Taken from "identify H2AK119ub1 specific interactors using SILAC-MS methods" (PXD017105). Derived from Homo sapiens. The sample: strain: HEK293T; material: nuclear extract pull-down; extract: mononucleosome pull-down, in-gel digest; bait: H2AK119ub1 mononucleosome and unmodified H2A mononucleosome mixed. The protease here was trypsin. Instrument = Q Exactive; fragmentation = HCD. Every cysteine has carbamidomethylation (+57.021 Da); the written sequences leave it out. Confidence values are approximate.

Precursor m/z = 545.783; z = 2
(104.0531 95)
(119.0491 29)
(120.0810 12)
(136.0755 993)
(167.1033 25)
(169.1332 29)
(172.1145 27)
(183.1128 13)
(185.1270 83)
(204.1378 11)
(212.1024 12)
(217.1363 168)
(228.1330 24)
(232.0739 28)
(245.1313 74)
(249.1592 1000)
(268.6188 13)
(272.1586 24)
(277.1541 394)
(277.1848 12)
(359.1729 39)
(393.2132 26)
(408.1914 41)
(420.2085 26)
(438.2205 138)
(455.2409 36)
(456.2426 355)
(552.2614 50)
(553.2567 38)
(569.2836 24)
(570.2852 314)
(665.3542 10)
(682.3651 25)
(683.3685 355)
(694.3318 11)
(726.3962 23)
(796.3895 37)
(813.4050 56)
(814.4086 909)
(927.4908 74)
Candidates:
1. YIMLNPSSR[Label:13C(6)15N(4)] [99%]
Mods: a heavy SILAC label on R9
Molecular formula: C41[13C]6H77N9[15N]4O14S
Matched intensity: 89%
Backbone bonds with an ion: 7 of 8
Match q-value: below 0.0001
Protein: DNA topoisomerase 1 (TOP1, P11387)
Location: 426-434
Species: Homo sapiens
Peaks accounted for:
(104.0531 95) <imm M>
(119.0491 29) <none>
(120.0810 12) <none>
(136.0755 993) <imm Y>
(167.1033 25) <none>
(169.1332 29) <none>
(172.1145 27) <none>
(183.1128 13) <none>
(185.1270 83) <y1>
(204.1378 11) <none>
(212.1024 12) <int(NP)>
(217.1363 168) <int(IM-CO)>
(228.1330 24) <int(LN)>
(232.0739 28) <none>
(245.1313 74) <int(IM)>
(249.1592 1000) <a2>
(268.6188 13) <none>
(272.1586 24) <y2>
(277.1541 394) <b2>
(277.1848 12) <none>
(359.1729 39) <int(MLN)>
(393.2132 26) <none>
(408.1914 41) <b3>
(420.2085 26) <none>
(438.2205 138) <none>
(455.2409 36) <y8-H2O^2+>
(456.2426 355) <y4>
(552.2614 50) <none>
(553.2567 38) <y5-NH3>
(569.2836 24) <none>
(570.2852 314) <y5>
(665.3542 10) <y6-H2O>
(682.3651 25) <none>
(683.3685 355) <y6>
(694.3318 11) <none>
(726.3962 23) <none>
(796.3895 37) <none>
(813.4050 56) <none>
(814.4086 909) <y7>
(927.4908 74) <y8>